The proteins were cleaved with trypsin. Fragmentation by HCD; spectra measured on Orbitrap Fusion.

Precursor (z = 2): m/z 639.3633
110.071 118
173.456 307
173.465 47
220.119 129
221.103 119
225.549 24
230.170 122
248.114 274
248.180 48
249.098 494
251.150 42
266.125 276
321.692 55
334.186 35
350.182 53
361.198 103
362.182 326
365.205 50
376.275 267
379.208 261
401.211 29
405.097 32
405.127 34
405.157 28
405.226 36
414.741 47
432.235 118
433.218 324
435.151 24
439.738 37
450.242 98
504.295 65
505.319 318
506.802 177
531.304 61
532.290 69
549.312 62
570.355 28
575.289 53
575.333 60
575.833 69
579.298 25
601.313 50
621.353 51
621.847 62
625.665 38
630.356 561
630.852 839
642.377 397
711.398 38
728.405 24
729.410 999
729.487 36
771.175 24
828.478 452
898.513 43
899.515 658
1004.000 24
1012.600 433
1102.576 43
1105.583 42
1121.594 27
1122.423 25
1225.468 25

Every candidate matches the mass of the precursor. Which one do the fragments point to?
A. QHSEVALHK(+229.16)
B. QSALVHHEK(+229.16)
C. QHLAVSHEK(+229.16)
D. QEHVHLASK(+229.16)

QHLAVSHEK(+229.16), option C. Tally of matched b and y ions: 5 for A, 4 for B, 15 for C and 2 for D.

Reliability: high
Ion assignments: 376.275 y1 | 505.319 y2 | 642.377 y3 | 729.410 y4 | 365.205 y4(2+) | 828.478 y5 | 414.741 y5(2+) | 899.515 y6 | 1012.600 y7 | 506.802 y7(2+) | 575.333 y8(2+) | 266.125 b2 | 379.208 b3 | 450.242 b4 | 549.312 b5 | 711.398 y4-H2O | 248.114 b2-H2O | 249.098 b2-NH3 | 361.198 b3-H2O | 362.182 b3-NH3 | 432.235 b4-H2O | 433.218 b4-NH3 | 531.304 b5-H2O | 532.290 b5-NH3 | 630.356 p-H2O(2+) | 630.852 p-NH3(2+) | 251.150 internal HL | 110.071 imm H | 230.170 whole tag | 575.833 y8(2+) iso1